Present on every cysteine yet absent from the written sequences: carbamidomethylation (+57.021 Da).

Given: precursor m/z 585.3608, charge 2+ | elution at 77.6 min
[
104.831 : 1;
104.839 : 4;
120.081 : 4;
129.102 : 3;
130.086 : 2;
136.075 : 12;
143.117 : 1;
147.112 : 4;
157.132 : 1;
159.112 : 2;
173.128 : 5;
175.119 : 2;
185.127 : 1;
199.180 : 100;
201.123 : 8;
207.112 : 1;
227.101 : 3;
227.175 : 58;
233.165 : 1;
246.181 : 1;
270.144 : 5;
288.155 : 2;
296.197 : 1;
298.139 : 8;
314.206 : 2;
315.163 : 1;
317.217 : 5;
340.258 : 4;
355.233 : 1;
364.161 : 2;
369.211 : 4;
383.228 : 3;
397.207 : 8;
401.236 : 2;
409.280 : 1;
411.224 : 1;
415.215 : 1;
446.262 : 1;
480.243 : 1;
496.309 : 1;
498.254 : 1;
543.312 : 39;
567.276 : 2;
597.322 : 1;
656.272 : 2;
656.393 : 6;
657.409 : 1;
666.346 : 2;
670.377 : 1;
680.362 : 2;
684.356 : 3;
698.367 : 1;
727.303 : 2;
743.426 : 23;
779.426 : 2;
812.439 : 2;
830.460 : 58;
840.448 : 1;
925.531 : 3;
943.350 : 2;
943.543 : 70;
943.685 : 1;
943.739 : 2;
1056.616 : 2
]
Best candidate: LIISSLPEAVK (secure)
PTMs: none; Formula: C54H96N12O16; Calculated monoisotopic mass: 1168.7067 Da; Bonds covered: 10 of 10; Measured neutral mass: 1168.707 Da; Residues whose order the peaks leave open: none
Fragment ions:
[
104.831 : 1 = ?;
104.839 : 4 = ?;
120.081 : 4 = ?;
129.102 : 3 = y1-H2O;
130.086 : 2 = y1-NH3;
136.075 : 12 = ?;
143.117 : 1 = ?;
147.112 : 4 = y1;
157.132 : 1 = ?;
159.112 : 2 = ?;
173.128 : 5 = internal IS-CO;
175.119 : 2 = ?;
185.127 : 1 = ?;
199.180 : 100 = a2;
201.123 : 8 = internal IS;
207.112 : 1 = ?;
227.101 : 3 = internal PE;
227.175 : 58 = b2;
233.165 : 1 = ?;
246.181 : 1 = y2;
270.144 : 5 = internal ISS-H2O;
288.155 : 2 = internal ISS;
296.197 : 1 = internal IIS-H2O;
298.139 : 8 = internal PEA;
314.206 : 2 = internal IIS;
315.163 : 1 = ?;
317.217 : 5 = y3;
340.258 : 4 = b3;
355.233 : 1 = ?;
364.161 : 2 = ?;
369.211 : 4 = ?;
383.228 : 3 = ?;
397.207 : 8 = internal PEAV;
401.236 : 2 = internal IISS;
409.280 : 1 = b4-H2O;
411.224 : 1 = internal LPEA;
415.215 : 1 = ?;
446.262 : 1 = y4;
480.243 : 1 = ?;
496.309 : 1 = b5-H2O;
498.254 : 1 = ?;
543.312 : 39 = y5;
567.276 : 2 = ?;
597.322 : 1 = ?;
656.272 : 2 = ?;
656.393 : 6 = y6;
657.409 : 1 = ?;
666.346 : 2 = ?;
670.377 : 1 = ?;
680.362 : 2 = ?;
684.356 : 3 = ?;
698.367 : 1 = ?;
727.303 : 2 = ?;
743.426 : 23 = y7;
779.426 : 2 = ?;
812.439 : 2 = ?;
830.460 : 58 = y8;
840.448 : 1 = ?;
925.531 : 3 = y9-H2O;
943.350 : 2 = ?;
943.543 : 70 = y9;
943.685 : 1 = ?;
943.739 : 2 = ?;
1056.616 : 2 = y10
]

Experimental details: Sample species: Marchantia polymorpha. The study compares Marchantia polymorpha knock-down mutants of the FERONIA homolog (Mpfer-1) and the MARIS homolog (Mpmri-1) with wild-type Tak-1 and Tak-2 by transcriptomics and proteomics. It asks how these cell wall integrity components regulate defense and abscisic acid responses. Recorded for this sample: run type: fraction series; material: thallus with rhizoids; pooled conditions: Tak-1, Tak-2, Mpfer-1, Mpmri-1; extract: strong cation exchange fractionation; fraction: SCX fraction 7. Proteins were proteolysed with trypsin. MS/MS on Q Exactive Plus, fragmentation by HCD.